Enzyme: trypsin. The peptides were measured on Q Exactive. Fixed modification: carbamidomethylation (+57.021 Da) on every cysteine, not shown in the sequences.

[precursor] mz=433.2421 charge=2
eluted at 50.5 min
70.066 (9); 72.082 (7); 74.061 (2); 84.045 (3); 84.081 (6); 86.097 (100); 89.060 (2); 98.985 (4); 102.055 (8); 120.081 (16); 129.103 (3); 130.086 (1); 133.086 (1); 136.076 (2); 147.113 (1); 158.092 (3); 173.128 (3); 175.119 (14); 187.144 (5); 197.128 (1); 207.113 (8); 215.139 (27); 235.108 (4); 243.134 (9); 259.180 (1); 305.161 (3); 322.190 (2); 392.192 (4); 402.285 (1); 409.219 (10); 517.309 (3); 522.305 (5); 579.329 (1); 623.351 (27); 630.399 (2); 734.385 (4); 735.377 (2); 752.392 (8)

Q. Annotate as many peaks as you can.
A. {"175.119": "y1+", "322.190": "y2+", "409.219": "y3+", "522.305": "y4+", "623.351": "y5+", "752.392": "y6+", "243.134": "b2+", "158.092": "y1-NH3+", "305.161": "y2-NH3+", "392.192": "y3-NH3+", "734.385": "y6-H2O+", "215.139": "a2+", "207.113": "int. SF-CO", "235.108": "int. SF", "74.061": "Imm-T", "84.045": "Imm-E-H2O", "86.097": "Imm-L/I", "102.055": "Imm-E", "120.081": "Imm-F"}

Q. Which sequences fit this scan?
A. LETLSFR (almost certain)

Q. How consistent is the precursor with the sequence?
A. Calculation gives m/z 433.2425, hence an error of -1.0 ppm.

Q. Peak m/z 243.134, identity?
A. m/z 243.134 is due to b2+, that is, the first 2 residues (LE), charge 1+.

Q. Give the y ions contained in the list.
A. y1, y2, y3, y4, y5 and y6.